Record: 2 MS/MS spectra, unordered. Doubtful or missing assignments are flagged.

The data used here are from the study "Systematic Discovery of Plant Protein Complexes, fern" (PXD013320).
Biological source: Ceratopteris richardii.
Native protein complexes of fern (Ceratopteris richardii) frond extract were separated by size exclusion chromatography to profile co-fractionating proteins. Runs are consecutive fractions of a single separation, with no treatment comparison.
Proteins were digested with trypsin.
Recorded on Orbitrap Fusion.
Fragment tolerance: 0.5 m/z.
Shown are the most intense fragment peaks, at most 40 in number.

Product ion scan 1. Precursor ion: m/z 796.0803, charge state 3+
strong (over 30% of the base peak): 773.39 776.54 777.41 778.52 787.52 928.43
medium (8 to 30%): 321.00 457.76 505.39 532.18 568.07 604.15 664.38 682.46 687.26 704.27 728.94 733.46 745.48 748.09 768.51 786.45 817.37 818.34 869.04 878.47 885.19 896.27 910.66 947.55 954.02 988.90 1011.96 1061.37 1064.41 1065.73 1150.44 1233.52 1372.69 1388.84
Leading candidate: LFTSSGSSIAYDNLIIATGASAAR - weak, 60%
Marked peaks: 532.18: y6 | 704.27: y8 | 817.37: y9 | 728.94: b14 2+ | 928.43: b18 2+ | 687.26: y8-NH3 | 776.54: b15-H2O 2+ | 947.55: b19-H2O 2+

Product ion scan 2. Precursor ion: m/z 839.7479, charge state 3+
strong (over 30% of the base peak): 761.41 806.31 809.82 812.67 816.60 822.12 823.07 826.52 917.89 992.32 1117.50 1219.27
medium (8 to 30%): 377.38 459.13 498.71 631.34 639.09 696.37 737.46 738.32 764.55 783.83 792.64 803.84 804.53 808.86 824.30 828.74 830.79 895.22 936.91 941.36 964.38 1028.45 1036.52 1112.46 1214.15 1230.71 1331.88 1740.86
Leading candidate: LAYVALDFEQELETASSSSSLEK - strong, 90%
Molecular formula: C110H173N25O42 | Order not shown by the fragments: L1-L6, D7-F8, E9-E13, A15-S16, S17-K23
Marked peaks: 737.46: y7 | 895.22: y9 | 498.71: y10 2+ | 812.67: y15 2+ | 631.34: b6 | 761.41: b13 2+ | 459.13: y4-NH3 | 806.31: y8-H2O | 803.84: y15-H2O 2+ | 1112.46: b21-H2O 2+